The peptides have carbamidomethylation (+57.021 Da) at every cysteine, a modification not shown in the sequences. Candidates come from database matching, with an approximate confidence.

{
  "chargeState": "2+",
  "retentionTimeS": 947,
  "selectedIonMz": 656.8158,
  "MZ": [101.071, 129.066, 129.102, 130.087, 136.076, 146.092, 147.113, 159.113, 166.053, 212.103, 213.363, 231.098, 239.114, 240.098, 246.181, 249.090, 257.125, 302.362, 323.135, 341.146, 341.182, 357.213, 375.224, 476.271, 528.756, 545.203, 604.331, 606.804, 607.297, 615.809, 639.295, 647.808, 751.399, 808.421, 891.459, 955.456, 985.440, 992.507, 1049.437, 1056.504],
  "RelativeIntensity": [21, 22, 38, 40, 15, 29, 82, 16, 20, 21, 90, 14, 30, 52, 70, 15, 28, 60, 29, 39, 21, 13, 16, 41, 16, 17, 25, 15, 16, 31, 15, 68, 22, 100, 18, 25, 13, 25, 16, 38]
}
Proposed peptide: QQTM[Oxidation]GFQTEVK (prob. 0.99)
PTMs: oxidation on M4
Theoretical neutral mass: 1311.6129 Da
Mass error: +3.2 ppm
Matched intensity: 68%
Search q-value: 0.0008
Stretches of unproven order: none
Fragment annotation: 101.071 (a1) | 129.102 (y1-H2O) | 130.087 (y1-NH3) | 147.113 (y1) | 231.098 (TE internal) | 239.114 (b2-H2O) | 240.098 (b2-NH3) | 246.181 (y2) | 249.090 (TM[Oxidation] internal) | 257.125 (b2) | 341.146 (b3-NH3) | 357.213 (y3-H2O) | 375.224 (y3) | 476.271 (y4) | 528.756 (y9++) | 545.203 (b5-NH3) | 604.331 (y5) | 647.808 (precursor-H2O++) | 751.399 (y6) | 808.421 (y7) | 891.459 (y8-CH4SO) | 955.456 (y8) | 992.507 (y9-CH4SO) | 1049.437 (b9-H2O) | 1056.504 (y9)

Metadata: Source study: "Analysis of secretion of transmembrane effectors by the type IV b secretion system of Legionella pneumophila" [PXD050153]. Taxonomy: Legionella pneumophila. The proteins underwent trypsin digestion. Instrument and fragmentation method: Q Exactive, HCD.